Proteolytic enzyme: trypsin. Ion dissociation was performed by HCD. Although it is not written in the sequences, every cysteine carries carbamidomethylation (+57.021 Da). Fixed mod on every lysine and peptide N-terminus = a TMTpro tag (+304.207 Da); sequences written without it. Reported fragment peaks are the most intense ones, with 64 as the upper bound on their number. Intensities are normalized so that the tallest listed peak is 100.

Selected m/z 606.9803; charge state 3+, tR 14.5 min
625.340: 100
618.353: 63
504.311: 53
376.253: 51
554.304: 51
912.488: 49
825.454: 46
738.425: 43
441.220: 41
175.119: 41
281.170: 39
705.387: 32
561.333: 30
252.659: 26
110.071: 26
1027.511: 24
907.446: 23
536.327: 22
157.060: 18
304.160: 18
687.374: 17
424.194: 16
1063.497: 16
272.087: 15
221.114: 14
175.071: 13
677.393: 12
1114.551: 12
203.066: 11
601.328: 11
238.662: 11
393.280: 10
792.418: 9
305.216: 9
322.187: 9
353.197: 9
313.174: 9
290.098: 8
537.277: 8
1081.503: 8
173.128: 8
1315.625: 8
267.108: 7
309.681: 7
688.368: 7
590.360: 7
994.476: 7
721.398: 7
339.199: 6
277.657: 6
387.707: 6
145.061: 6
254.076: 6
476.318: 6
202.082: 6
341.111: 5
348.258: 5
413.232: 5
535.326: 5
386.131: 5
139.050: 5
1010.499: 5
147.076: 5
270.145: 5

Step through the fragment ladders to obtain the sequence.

The 3+ precursor ion, m/z 606.9803, has neutral mass 1817.919 Da.

Reading the y ions from the C-terminus, with water plus a proton (19.018) as the start:
y1 175.119: +156.101 = R
y2 304.160: +129.041 = E
y3 441.220: +137.060 = H
y4 554.304: +113.084 = L/I
y5 625.340: +71.036 = A
y6 738.425: +113.085 = L/I
y7 825.454: +87.029 = S
y8 912.488: +87.034 = S
y9 1027.511: +115.023 = D
y10 1114.551: +87.040 = S
y? 1315.625: +201.074 = a gap that fits N + S (order open)
Going from the last y ion to the whole peptide (MH+): 503.30 = a gap that fits A + Q, after taking off the terminal +304.21 (order open)

b series from the N-terminal end, starting value H+ (1.007):
b1 376.253: +375.246 = A with the terminal +304.21
b2 504.311: +128.058 = Q
b3 561.333: +57.022 = G
b4 618.353: +57.020 = G
b5 705.387: +87.034 = S
b6 792.418: +87.031 = S
b7 907.446: +115.028 = D
b8 994.476: +87.030 = S
b9 1081.503: +87.027 = S

Peptide match AQGGSSDSSLALHER; calc. mass 1817.919 Da. The masses do not tell L from I, so that choice is not read from the ladders.

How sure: confident
Fragment assignments: 110.071: immonium H | 145.061: internal-GS | 147.076: internal-SS-CO | 157.060: internal-SS-H2O | 175.071: internal-SS | 175.119: y1 | 202.082: internal-GGS | 203.066: internal-SD | 221.114: y3^2+ | 267.108: internal-HE | 272.087: internal-SSD-H2O | 277.657: y4^2+ | 290.098: internal-SSD | 304.160: y2 | 305.216: intact tag | 313.174: y5^2+ | 322.187: internal-ALH | 348.258: a1 | 376.253: b1 | 413.232: y7^2+ | 424.194: y3-NH3 | 441.220: y3 | 476.318: a2 | 504.311: b2 | 537.277: y4-NH3 | 554.304: y4 | 561.333: b3 | 590.360: a4 | 601.328: b4-NH3 | 618.353: b4 | 625.340: y5 | 677.393: a5 | 687.374: b5-H2O | 705.387: b5 | 721.398: y6-NH3 | 738.425: y6 | 792.418: b6 | 825.454: y7 | 907.446: b7 | 912.488: y8 | 994.476: b8 | 1010.499: y9-NH3 | 1027.511: y9 | 1063.497: b9-H2O | 1081.503: b9 | 1114.551: y10 | 1315.625: y13